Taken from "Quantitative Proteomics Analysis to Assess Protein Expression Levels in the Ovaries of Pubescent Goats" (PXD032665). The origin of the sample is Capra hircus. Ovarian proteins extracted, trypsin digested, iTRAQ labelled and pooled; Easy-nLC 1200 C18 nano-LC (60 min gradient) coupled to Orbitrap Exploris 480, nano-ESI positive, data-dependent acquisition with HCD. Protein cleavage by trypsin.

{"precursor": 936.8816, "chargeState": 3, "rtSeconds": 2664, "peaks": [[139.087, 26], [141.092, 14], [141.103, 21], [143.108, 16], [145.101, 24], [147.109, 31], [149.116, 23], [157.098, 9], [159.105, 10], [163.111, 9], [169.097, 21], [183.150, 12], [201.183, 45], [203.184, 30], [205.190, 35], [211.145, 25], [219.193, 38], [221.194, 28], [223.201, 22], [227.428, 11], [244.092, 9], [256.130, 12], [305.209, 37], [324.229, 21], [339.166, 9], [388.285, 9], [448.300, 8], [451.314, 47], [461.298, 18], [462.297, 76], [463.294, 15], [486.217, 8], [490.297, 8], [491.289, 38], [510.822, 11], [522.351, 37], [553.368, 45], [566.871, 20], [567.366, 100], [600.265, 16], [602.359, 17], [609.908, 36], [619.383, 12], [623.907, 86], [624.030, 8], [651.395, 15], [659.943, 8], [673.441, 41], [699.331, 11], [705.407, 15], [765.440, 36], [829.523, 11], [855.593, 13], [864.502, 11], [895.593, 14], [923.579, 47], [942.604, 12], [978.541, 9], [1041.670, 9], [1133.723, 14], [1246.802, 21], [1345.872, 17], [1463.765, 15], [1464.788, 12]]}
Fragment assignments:
141.103,PA-CO internal
169.097,PA internal
183.150,PL-CO internal
211.145,PL internal
244.092,EN internal
256.130,PAS internal
305.209,cleaved tag
451.314,y(1)
462.297,b(2)++
463.294,a(1)
486.217,PASTE internal
491.289,b(1)
510.822,b(3)++
522.351,y(2)
567.366,b(4)++
623.907,b(5)++
651.395,y(3)
673.441,b(6)++
765.440,y(4)
864.502,y(5)
895.593,a(2)
923.579,b(2)
978.541,y(6)
1133.723,b(4)
1246.802,b(5)
1345.872,b(6)
1463.765,y(11)
First choice: [iTRAQ8plex]-WK[iTRAQ8plex]PLLVPASTENVNEAK[iTRAQ8plex] [confident]
Mods: an iTRAQ 8-plex tag on the N-terminus, an iTRAQ 8-plex tag on K2 and an iTRAQ 8-plex tag on K17; Formula: C107[13C]21H210N31[15N]3O35; Monoisotopic mass: 2807.6313 Da; Precursor mass error: -3.0 ppm; Matched intensity: 54%; Bond coverage: 12 of 16; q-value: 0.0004; Precursor neutral mass: 2807.623 Da